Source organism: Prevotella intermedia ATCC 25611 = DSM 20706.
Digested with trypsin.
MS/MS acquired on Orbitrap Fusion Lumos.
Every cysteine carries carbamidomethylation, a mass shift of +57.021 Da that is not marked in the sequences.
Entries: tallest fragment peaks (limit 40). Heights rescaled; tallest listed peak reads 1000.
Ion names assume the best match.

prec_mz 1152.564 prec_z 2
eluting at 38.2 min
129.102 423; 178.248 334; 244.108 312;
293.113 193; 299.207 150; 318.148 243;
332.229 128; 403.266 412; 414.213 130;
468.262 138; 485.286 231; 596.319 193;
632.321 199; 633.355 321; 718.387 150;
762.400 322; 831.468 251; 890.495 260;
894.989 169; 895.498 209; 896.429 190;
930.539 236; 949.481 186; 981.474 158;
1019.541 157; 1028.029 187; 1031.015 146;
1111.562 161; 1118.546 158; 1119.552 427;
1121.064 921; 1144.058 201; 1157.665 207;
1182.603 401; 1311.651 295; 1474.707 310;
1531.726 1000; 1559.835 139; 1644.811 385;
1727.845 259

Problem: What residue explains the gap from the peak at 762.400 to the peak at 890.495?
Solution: Gap 128.095: lysine (K), residue mass 128.095.

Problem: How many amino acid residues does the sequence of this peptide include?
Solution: The peptide is 20 residues long.

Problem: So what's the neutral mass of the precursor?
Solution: Subtract 1.00728 from the m/z and multiply the result by 2: 2303.113 Da.

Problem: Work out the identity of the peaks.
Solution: y3 +GKK (332.229); y4 +A (403.266); y6 +TE (633.355); y7 +E (762.400); y8 +K (890.495); y9 +E (1019.541); y10 +Y (1182.603); y11 +E (1311.651); y12 +Y (1474.707); y13 +G (1531.726); y14 +L (1644.811); y15++ +M(ox) (896.429); y17++ +GL (981.474); y18++ +V (1031.015); b2 +WG (244.108); y1-H2O (129.102); y15-CH4SO (1727.845); y17-CH4SO++ (949.481); b6-CH4SO (596.319); precursor-NH3++ (1144.058); int YE (293.113); int GLM(ox) (318.148)

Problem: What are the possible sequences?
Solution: WGVGLM(ox)LGYEYEKETEAGKK [99%]

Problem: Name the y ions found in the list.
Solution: y3, y4, y6, y7, y8, y9, y10, y11, y12, y13, y14, y15, y17 and y18.